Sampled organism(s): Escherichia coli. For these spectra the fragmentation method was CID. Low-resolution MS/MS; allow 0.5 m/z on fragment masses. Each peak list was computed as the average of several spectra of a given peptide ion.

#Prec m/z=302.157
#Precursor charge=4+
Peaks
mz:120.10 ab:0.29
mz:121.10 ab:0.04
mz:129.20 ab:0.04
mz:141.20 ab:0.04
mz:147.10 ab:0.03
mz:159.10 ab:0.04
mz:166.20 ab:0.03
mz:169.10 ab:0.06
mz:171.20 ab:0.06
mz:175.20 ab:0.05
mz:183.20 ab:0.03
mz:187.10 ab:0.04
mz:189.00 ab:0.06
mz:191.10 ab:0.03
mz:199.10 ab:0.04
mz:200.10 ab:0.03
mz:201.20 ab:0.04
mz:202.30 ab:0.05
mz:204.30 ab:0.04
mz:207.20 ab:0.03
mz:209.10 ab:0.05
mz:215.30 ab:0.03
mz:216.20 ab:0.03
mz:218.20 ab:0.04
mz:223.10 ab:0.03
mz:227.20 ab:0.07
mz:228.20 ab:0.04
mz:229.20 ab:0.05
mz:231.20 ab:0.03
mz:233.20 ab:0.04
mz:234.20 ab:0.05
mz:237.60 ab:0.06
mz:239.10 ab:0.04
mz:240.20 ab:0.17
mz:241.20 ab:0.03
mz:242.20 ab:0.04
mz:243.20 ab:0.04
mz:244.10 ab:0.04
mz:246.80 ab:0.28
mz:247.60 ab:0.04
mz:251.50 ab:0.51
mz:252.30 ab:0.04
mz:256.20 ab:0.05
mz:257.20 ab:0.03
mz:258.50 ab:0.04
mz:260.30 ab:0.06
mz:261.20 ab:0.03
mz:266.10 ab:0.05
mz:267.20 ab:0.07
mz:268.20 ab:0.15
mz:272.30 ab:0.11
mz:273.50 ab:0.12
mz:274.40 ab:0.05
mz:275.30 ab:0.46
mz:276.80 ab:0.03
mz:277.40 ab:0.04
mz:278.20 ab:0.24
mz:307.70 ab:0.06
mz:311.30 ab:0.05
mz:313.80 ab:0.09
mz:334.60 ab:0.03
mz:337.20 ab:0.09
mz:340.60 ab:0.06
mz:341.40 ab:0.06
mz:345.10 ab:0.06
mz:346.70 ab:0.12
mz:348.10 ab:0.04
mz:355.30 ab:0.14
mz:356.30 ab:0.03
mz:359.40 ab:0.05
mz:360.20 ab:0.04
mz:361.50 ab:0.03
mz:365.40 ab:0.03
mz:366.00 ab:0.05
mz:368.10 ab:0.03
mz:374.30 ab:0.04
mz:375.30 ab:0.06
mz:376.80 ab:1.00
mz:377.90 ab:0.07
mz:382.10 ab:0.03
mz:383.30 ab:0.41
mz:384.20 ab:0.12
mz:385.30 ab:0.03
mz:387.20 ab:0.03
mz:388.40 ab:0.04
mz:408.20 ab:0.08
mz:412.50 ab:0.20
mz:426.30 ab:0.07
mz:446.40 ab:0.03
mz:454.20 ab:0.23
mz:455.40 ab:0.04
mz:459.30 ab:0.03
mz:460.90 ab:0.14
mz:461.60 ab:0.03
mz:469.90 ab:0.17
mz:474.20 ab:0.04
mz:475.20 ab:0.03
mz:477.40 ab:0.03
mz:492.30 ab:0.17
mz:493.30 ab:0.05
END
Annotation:
- y2, 218.20
- y3, 355.30
- y4, 492.30
- y4++, 246.80
- y6++, 376.80
- y6+++, 251.50
- y7++, 412.50
- y7+++, 275.30
- y8++, 469.90
- y8+++, 313.80
- b2, 169.10
- b3, 268.20
- b4, 383.30
- b5, 454.20
- y8-H2O++, 460.90
- a3, 240.20
- immonium F, 120.10
- y3 isotope, 356.30
- b4 isotope, 384.20
- b5 isotope, 455.40
- y4 isotope, 493.30
Potential peptides:
- E(pyro)GVDAFIHHAK [secure, 99%]
Modifications: cyclisation to pyroglutamate on E1
Formula: C55H80N16O15
Intensity explained: 56%
Species: Escherichia coli